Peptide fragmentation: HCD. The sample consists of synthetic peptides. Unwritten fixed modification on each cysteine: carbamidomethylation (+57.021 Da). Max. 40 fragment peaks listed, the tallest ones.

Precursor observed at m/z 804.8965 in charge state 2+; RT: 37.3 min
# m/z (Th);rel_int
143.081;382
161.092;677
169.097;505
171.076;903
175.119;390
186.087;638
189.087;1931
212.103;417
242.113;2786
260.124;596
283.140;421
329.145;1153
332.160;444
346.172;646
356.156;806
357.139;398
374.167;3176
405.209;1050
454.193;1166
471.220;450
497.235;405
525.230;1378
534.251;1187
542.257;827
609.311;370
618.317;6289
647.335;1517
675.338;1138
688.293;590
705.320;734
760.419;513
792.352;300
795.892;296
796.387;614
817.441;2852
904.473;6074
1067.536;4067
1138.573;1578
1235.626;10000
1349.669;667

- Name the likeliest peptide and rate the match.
  STANPAYSGLLETER
How sure: firm, 99%

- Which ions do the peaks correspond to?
  161.092 a2, 169.097 PA internal, 171.076 b2-H2O, 175.119 y1, 186.087 AN internal, 189.087 b2, 212.103 NP internal, 242.113 b3-H2O, 260.124 b3, 283.140 ANP internal, 332.160 PAY internal, 346.172 a4, 356.156 b4-H2O, 357.139 b4-NH3, 374.167 b4, 405.209 y3, 454.193 b5-NH3, 471.220 b5, 525.230 b6-NH3, 534.251 y4, 542.257 b6, 609.311 y11-H2O²⁺, 618.317 y11²⁺, 647.335 y5, 675.338 y12²⁺, 688.293 b7-NH3, 705.320 b7, 760.419 y6, 792.352 b8, 795.892 precursor-H2O²⁺, 796.387 precursor-NH3²⁺, 817.441 y7, 904.473 y8, 1067.536 y9, 1138.573 y10, 1235.626 y11, 1349.669 y12

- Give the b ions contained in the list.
  b2, b3, b4, b5, b6, b7 and b8.

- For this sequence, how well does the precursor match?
  Theoretical m/z = 804.8968, thus error = -0.4 ppm.

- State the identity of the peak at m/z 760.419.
  Assignment for m/z 760.419: y6, i.e. the last 6 residues (LLETER), charge 1+.

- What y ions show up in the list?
  y1, y3, y4, y5, y6, y7, y8, y9, y10, y11 and y12.